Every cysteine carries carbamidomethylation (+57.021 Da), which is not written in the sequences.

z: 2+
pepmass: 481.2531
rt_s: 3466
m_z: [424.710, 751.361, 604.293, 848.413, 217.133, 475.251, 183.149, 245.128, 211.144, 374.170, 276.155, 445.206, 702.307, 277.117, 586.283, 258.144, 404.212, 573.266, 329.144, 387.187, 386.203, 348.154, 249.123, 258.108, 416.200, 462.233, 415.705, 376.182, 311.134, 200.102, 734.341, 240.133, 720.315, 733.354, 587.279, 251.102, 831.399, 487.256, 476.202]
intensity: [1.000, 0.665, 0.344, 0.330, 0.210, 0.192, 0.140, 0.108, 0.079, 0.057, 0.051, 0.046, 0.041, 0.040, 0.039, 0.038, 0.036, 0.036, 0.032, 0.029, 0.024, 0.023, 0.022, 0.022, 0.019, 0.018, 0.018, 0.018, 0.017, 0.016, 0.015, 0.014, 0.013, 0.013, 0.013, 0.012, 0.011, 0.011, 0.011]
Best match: LPFEAQEK (0.99)
Formula: C44H68N10O14
Monoisotopic mass: 960.4916 Da
Mass error: +0.0 ppm
Share of listed intensity explained: 98%
Bond coverage: 6 of 7
Species: Aquifex aeolicus
Measured neutral mass: 960.492 Da
Peptide ends: one end was not made by the enzyme
Order not fixed by the main ion series: E7-K8
Peak assignments: 276.16 y2; 404.21 y3; 475.25 y4; 604.29 y5; 751.36 y6; 376.18 y6++; 848.41 y7; 424.71 y7++; 211.14 b2; 487.26 b4; 258.14 y2-H2O; 386.20 y3-H2O; 387.19 y3-NH3; 586.28 y5-H2O; 733.35 y6-H2O; 734.34 y6-NH3; 415.71 y7-H2O++; 416.20 y7-NH3++; 183.15 a2; 200.10 internal-AQ; 217.13 internal-PF-CO; 245.13 internal-PF; 249.12 internal-FE-CO; 258.11 internal-QE; 277.12 internal-FE; 311.13 internal-EAQ-H2O; 329.14 internal-EAQ; 348.15 internal-FEA; 374.17 internal-PFE; 445.21 internal-PFEA; 573.27 internal-PFEAQ; 702.31 internal-PFEAQE

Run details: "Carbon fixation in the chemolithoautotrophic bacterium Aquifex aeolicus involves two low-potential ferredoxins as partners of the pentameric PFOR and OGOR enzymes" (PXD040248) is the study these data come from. This one is from Aquifex aeolicus. Sample details: strain: VF5; material: cells; medium: SME mineral medium with thiosulfate under H2/CO2; time: late exponential phase; extract: total protein extract (5% SDS), S-Trap digestion. The protease here was trypsin. Mass spectrometer: Q Exactive. Fragmentation method: HCD.